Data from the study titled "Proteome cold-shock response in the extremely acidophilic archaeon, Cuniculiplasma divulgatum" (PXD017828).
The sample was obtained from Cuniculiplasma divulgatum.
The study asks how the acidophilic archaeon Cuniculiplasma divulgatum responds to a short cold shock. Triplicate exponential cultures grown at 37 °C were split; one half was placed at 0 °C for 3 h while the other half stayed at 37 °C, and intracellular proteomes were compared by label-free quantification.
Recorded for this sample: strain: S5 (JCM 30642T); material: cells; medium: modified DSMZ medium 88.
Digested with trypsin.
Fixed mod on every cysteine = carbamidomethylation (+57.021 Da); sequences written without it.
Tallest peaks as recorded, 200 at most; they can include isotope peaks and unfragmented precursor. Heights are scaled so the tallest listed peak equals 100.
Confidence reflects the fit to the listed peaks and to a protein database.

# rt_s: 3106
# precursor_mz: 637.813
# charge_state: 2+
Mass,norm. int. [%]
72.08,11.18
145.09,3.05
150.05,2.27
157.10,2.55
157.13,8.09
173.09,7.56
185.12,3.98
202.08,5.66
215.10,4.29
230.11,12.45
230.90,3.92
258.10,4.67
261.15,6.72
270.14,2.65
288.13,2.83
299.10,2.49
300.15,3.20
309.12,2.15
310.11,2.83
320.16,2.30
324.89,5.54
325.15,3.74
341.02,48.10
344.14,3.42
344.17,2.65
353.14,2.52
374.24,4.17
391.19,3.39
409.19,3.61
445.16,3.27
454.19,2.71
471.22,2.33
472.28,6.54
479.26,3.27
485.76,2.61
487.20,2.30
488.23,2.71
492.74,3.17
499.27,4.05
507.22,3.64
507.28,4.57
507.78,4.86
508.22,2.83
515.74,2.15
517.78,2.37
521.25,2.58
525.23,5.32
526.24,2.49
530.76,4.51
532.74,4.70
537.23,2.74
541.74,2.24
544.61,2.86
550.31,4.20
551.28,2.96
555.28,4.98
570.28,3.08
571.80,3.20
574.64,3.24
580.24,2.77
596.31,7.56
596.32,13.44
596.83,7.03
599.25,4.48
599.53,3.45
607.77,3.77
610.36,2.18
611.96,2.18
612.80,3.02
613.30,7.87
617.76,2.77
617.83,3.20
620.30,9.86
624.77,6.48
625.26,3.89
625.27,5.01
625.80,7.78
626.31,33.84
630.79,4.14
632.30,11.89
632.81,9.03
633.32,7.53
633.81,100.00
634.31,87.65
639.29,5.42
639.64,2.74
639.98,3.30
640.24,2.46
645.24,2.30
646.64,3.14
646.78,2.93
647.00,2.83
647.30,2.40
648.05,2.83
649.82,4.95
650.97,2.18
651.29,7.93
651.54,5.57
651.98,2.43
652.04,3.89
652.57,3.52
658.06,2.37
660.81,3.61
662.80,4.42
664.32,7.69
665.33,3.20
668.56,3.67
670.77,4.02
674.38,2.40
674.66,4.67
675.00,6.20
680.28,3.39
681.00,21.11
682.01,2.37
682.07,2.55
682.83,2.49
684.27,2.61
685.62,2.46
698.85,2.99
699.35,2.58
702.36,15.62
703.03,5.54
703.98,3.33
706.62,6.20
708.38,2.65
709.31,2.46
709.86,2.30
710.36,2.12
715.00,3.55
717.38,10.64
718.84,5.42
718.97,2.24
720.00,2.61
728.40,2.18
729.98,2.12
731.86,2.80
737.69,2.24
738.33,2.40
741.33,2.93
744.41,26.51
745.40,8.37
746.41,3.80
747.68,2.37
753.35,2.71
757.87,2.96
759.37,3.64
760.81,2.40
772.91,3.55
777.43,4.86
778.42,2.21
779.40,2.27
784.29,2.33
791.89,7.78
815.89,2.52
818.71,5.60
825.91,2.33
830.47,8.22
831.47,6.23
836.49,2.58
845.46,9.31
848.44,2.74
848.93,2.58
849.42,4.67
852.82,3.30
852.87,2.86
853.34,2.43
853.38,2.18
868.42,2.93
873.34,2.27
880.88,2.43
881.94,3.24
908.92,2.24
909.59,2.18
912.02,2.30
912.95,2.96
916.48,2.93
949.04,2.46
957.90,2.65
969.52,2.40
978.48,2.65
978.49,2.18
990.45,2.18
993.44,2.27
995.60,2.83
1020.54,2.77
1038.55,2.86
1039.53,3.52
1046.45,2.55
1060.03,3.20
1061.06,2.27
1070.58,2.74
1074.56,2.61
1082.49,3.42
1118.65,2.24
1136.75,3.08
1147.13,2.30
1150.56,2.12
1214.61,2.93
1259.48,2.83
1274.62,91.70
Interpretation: SNNEIDDLINK
ID confidence: high
Alternatives: none found
Molecular formula: C52H87N15O22
Backbone bonds with an ion: 5 of 10
Species: Cuniculiplasma divulgatum
Observed mass: 1273.611 Da
Peaks accounted for: y2 (261.15), y3 (374.24), y6 (717.38), y7 (830.47), b2 (202.08), b4 (445.16), b3-NH3 (299.10), a3 (288.13), y7 iso1 (831.47)